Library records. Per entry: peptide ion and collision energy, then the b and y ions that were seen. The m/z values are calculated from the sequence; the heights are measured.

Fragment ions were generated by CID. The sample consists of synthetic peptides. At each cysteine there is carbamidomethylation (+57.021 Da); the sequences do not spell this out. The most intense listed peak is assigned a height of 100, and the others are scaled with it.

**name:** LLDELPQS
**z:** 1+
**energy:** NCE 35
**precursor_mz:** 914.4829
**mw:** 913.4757
m/z|int|Ion
331.16|100|y3
342.20|3|b3
444.25|9|y4
471.24|16|b4
573.29|1|y5
584.33|38|b5
681.38|5|b6
688.31|2|y6
809.44|20|b7
//

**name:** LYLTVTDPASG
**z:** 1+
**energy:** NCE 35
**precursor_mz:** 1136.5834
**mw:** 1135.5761
m/z|int|Ion
331.16|5|y4
390.24|1|b3
446.19|1|y5
491.29|3|b4
547.24|9|y6
590.35|19|b5
646.30|6|y7
691.40|5|b6
747.35|17|y8
806.43|100|b7
860.44|12|y9
903.48|2|b8
974.52|30|b9
1023.50|2|y10
1061.55|53|b10
//

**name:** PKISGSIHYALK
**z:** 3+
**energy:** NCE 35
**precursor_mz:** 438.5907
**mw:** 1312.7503
m/z|int|Ion
130.60|2|y2++
147.11|4|y1
226.15|15|b2
242.15|1|b5++
260.20|2|y2
316.18|14|y5++
331.23|4|y3
339.24|7|b3
372.72|2|y6++
410.74|15|b8++
416.24|2|y7++
426.27|3|b4
444.75|4|y8++
488.27|32|y9++
492.27|5|b9++
494.30|15|y4
527.79|19|b10++
544.81|100|y10++
570.32|8|b6
584.33|17|b11++
608.86|27|y11++
631.36|12|y5
683.41|4|b7
744.44|2|y6
888.49|3|y8
975.53|3|y9
//

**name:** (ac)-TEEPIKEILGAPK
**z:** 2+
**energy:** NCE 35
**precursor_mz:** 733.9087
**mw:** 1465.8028
m/z|int|Ion
244.17|41|y2
273.11|2|b2
315.20|5|y3
372.22|21|y4
402.15|6|b3
428.27|5|y8++
484.81|6|y9++
485.31|18|y5
491.76|2|b8++
499.20|6|b4
533.34|97|y10++
548.30|2|b9++
576.81|2|b10++
598.39|73|y6
612.29|31|b5
662.38|21|y12++
727.43|13|y7
855.53|39|y8
869.43|11|b7
968.61|14|y9
982.51|12|b8
1065.67|100|y10
1095.59|3|b9
1152.61|2|b10
1194.71|6|y11
1223.65|17|b11
1323.75|2|y12
//

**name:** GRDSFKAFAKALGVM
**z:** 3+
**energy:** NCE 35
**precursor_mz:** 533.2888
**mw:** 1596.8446
m/z|int|Ion
249.13|2|y2
329.16|4|b3
346.18|5|b6++
381.70|25|b7++
416.19|1|b4
418.74|2|y8++
419.23|3|y4
454.26|2|y9++
455.23|14|b8++
490.27|2|y5
490.75|5|b9++
518.30|9|y10++
554.80|8|b10++
563.26|18|b5
590.32|7|b11++
591.84|2|y11++
618.36|6|y6
635.35|4|y12++
646.86|15|b12++
675.37|14|b13++
689.40|17|y7
691.35|26|b6
692.87|9|y13++
724.90|100|b14++
762.39|5|b7
836.47|17|y8
907.51|10|y9
909.46|3|b8
980.49|2|b9
//

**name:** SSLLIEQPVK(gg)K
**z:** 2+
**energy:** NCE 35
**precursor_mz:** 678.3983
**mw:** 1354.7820
m/z|int|Ion
288.16|18|b3
389.25|12|y2
401.24|34|b4
478.28|8|y7++
488.32|3|y3
514.32|24|b5
534.82|13|y8++
585.37|88|y4
591.37|14|y9++
605.35|4|b10++
634.88|2|y10++
643.37|16|b6
713.43|21|y5
771.42|19|b7
842.47|100|y6
868.48|1|b8
955.56|63|y7
967.55|6|b9
1068.64|11|y8
1209.68|22|b10
//